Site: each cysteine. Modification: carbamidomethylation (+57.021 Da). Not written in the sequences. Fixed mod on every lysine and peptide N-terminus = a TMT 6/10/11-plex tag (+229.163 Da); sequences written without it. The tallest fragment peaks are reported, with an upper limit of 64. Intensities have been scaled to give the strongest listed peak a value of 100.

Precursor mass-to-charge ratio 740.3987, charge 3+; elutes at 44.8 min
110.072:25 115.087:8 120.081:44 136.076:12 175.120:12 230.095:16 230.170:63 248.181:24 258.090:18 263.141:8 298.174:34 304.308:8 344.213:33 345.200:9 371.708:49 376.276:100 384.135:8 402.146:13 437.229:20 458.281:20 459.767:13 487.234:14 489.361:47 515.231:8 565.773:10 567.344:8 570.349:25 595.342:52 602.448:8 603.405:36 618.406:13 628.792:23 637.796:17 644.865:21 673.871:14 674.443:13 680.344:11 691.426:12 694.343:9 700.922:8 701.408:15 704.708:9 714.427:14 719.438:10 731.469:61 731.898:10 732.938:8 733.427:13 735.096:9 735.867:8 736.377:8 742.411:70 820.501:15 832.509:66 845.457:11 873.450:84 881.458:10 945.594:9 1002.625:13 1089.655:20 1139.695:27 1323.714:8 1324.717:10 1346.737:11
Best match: DIHFMPCSGLTGANLK
Estimated confidence: 50%
Other possibilities: DIHFMPCSGLTGANIK, 50%
Peaks accounted for for the first candidate:
imm(H) 110.072
imm(F) 120.081
internal PC-CO 230.095
intact tag 230.170
internal PC 258.090
b3++ 298.174
b1 345.200
b4++ 371.708
y1 376.276
internal PCSG 402.146
b5++ 437.229
b2 458.281
y2 489.361
internal PCSGL 515.231
b7++ 565.773
a3 567.344
b3 595.342
y3 603.405
b9-H2O++ 628.792
b9++ 637.796
y11++ 673.871
y4 674.443
b10++ 694.343
y5-NH3 714.427
y5 731.469
b11-H2O++ 735.867
b4 742.411
y6 832.509
a5 845.457
b5 873.450
y14++ 881.458
y7 945.594
y8 1002.625
y9 1089.655
y11 1346.737

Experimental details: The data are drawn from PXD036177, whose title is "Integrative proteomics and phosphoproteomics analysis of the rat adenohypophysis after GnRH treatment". Taxon: Rattus norvegicus. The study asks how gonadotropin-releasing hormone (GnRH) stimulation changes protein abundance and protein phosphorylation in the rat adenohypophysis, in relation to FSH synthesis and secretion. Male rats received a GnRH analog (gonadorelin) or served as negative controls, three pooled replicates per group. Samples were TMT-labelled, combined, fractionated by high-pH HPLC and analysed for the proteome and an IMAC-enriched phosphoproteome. Sample details: material: adenohypophysis; multiplexed conditions: negative control and GnRH (gonadorelin) treated. The digesting enzyme was trypsin. Spectra were acquired by HCD fragmentation; the instrument was Q Exactive HF.